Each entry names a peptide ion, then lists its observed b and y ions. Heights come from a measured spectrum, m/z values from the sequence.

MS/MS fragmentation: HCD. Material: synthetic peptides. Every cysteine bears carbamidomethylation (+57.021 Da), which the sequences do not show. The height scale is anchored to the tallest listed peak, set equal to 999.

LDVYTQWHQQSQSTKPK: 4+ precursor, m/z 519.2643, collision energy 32
```
147.113,103 y1
229.118,794 b2
244.166,793 y2
280.674,26 y5^2
328.187,132 b3
372.261,113 y3
388.219,24 y7^2
473.308,79 y4
491.250,25 b4
516.278,29 y9^2
528.602,70 y13^3
560.340,356 y5
582.957,104 y14^3
584.807,273 y10^2
610.964,21 b15^3
677.847,450 y11^2
688.399,96 y6
741.876,232 y12^2
757.855,20 b12^2
775.431,187 y7
792.400,999 y13^2
873.932,673 y14^2
903.489,107 y8
1031.548,145 y9
1168.607,113 y10
1354.686,27 y11
```

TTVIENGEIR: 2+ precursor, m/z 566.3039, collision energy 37
```
175.119,126 y1
203.103,326 b2
288.203,348 y2
302.171,95 b3
415.255,9 b4
415.722,9 y7^2
417.246,16 y3
474.267,103 y4
588.310,482 y5
717.353,895 y6
830.437,999 y7
929.505,574 y8
1030.553,29 y9
```

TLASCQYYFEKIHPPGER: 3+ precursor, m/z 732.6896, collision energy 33
```
175.119,205 y1
181.095,18 y3^2
215.139,481 b2
278.148,42 y5^2
286.176,87 b3
346.677,50 y6^2
458.236,206 y4
555.289,999 y5
605.322,97 y10^2
686.854,111 y11^2
692.347,319 y6
768.386,122 y12^2
805.432,132 y7
832.415,91 y13^2
912.430,111 y14^2
933.526,66 y8
955.946,238 y15^2
991.465,264 y16^2
1062.569,62 y9
1209.637,96 y10
1372.701,74 y11
```

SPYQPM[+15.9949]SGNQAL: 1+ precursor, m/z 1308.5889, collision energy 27
```
348.155,15 b3
476.214,76 b4
589.294,23 y6
720.302,87 b6
736.329,13 y7
807.334,46 b7
833.382,999 y8
864.356,35 b8
961.441,81 y9
978.399,77 b9
1106.457,112 b10
1124.504,45 y10
1177.494,121 b11
1221.557,25 y11
```

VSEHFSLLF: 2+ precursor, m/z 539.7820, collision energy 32
```
166.086,999 y1
279.170,206 y2
453.209,68 b4
600.278,158 b5
687.310,259 b6
800.394,451 b7
913.478,180 b8
```

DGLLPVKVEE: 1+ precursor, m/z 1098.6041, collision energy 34
```
148.060,13 y1
173.056,28 b2
277.103,41 y2
286.140,877 b3
376.171,32 y3
399.224,238 b4
496.277,220 b5
504.266,741 y4
595.345,87 b6
603.335,47 y5
700.388,999 y6
723.440,61 b7
813.472,92 y7
822.508,482 b8
926.556,9 y8
951.551,152 b9
983.577,62 y9
```

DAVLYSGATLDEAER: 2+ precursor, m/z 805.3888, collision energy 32
```
175.119,123 y1
187.071,429 b2
286.140,999 b3
304.162,30 y2
375.199,87 y3
399.224,204 b4
504.241,242 y4
562.287,29 b5
606.281,5 y11^2
619.268,125 y5
649.319,11 b6
706.341,6 b7
732.352,106 y6
777.378,11 b8
833.400,218 y7
904.437,133 y8
961.458,454 y9
1048.491,898 y10
1211.554,702 y11
1306.616,22 b13
1324.638,245 y12
1423.706,10 y13
```

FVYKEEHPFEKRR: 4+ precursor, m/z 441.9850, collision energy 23
```
175.119,21 y1
230.161,176 y3^2
247.144,95 b2
278.164,61 y6^3
323.851,15 y7^3
366.865,64 y8^3
368.217,11 y5^2
409.879,6 y9^3
410.207,10 b3
416.743,256 y6^2
452.577,105 y10^3
467.227,71 b7^2
485.272,31 y7^2
506.932,999 y11^3
530.940,12 b12^3
539.955,193 y12^3
549.794,28 y8^2
589.287,9 b9^2
614.315,159 y9^2
653.809,75 b10^2
667.345,20 b5
678.363,47 y10^2
759.894,4 y11^2
796.388,5 b6
933.446,10 b7
```